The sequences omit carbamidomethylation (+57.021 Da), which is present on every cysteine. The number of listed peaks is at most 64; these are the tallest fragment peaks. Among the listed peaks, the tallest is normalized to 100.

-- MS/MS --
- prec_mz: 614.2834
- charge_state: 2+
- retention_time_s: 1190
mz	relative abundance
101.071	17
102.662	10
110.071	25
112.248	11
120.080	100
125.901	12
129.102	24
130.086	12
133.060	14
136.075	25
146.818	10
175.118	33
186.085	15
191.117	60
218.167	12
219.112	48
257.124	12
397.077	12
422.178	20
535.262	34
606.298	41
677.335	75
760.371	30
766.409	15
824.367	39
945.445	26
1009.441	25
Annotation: 175.118 y1 +R | 422.178 y3 +CS | 535.262 y4 +L | 606.298 y5 +A | 677.335 y6 +A | 824.367 y7 +M(ox) | 1009.441 y9 +GQ | 219.112 b2 +FA | 760.371 y7-CH4SO | 945.445 y9-CH4SO | 191.117 a2 | 186.085 GQ internal | 257.124 AGQ internal | 101.071 Imm-Q | 120.080 Imm-F
Peptide matches:
- FAGQM(ox)AALCSR - 99%
Modified residues: oxidation on M5
Molecular formula: C50H82N16O16S2
Calculated monoisotopic mass: 1226.5536 Da
Precursor error: -1.1 ppm
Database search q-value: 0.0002
From protein: Sphingomyelin phosphodiesterase 4 (SMPD4, Q9NXE4)
Location: 758-768
Neutral mass: 1226.552 Da

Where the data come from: organism=Homo sapiens. Sample conditions: strain: 293FT; material: cells; genotype: Flag-TMEM216 expression; treatment: Flag pull-down, bait TMEM216; extract: anti-Flag affinity eluate, SDS-PAGE gel band. Peptides were generated by digestion with trypsin. The fragmentation method was HCD, and the measurements were made on Q Exactive.